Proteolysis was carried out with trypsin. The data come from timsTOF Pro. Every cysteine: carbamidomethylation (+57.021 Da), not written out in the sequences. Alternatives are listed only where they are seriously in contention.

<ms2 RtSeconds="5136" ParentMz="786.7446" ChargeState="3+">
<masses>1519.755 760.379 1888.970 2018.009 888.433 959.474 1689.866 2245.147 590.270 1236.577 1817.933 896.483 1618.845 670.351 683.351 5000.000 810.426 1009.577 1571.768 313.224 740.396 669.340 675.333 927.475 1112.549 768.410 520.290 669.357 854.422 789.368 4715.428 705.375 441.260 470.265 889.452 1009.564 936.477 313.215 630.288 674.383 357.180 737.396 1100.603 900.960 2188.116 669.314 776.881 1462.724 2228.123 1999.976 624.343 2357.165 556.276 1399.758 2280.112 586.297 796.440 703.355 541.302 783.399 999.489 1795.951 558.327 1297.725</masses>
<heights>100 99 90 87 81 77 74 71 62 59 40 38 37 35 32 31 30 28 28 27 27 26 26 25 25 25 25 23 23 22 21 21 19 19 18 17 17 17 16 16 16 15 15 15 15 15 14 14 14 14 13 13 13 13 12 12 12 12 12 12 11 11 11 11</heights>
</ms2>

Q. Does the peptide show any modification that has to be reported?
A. Nope.

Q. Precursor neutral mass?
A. 2357.212 Da. Working: subtract the proton mass 1.00728 from the m/z, then multiply by 3.

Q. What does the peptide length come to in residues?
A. 22 residues long.

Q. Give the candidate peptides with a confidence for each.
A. IGGLEAQAVGILNYAQGIYHDR
Conf.: very high, 99%

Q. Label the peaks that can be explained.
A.
y_4+	590.270
y_5+	703.355
y_6+	760.379
y_7+	888.433
y_8+	959.474
y_10+	1236.577
y_11++	675.333
y_13+	1519.755
y_14+	1618.845
y_15+	1689.866
y_16+	1817.933
y_17+	1888.970
y_18+	2018.009
y_20+	2188.116
y_21+	2245.147
b_5+	470.265
b_6+	541.302
b_7+	669.357
b_8+	740.396
b_10+	896.483
b_11+	1009.564
b_14+	1399.758
y_16-NH3++	900.960
y_17-NH3++	936.477
y_21-NH3+	2228.123
int(GGLE)	357.180

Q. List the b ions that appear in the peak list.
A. b5, b6, b7, b8, b10, b11 and b14.

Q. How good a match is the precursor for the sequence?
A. With a calculated m/z of 786.7449, the error comes to -0.3 ppm.